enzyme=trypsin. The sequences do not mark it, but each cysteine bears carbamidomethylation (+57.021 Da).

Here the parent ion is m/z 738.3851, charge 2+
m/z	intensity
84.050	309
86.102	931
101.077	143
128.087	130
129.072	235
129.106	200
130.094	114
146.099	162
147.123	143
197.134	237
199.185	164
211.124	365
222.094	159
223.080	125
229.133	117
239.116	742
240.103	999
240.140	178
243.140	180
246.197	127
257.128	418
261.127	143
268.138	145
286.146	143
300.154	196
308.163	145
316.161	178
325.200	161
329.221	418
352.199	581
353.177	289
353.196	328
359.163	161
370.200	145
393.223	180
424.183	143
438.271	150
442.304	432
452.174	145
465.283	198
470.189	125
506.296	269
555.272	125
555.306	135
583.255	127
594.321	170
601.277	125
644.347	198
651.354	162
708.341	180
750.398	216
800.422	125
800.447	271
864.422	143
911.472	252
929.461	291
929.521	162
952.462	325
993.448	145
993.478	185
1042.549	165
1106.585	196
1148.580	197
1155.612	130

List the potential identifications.
1. QQLIEGVSDLM[+15.9949]VK [0.99]

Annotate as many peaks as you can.
393.223,y3
506.296,y4
708.341,y6
864.422,y8
993.478,y9
1106.585,y10
257.128,b2
370.200,b3
442.304,y4-CH4SO
644.347,y6-CH4SO
800.447,y8-CH4SO
239.116,b2-H2O
240.103,b2-NH3
352.199,b3-H2O
353.177,b3-NH3
465.283,b4-H2O
594.321,b5-H2O
651.354,b6-H2O
750.398,b7-H2O
952.462,b9-H2O
229.133,a2
300.154,internal IEG

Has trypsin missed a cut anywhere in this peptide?
None present.

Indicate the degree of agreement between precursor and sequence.
theoretical_mz=738.3923; error=-9.8 ppm.

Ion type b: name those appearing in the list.
b2 and b3.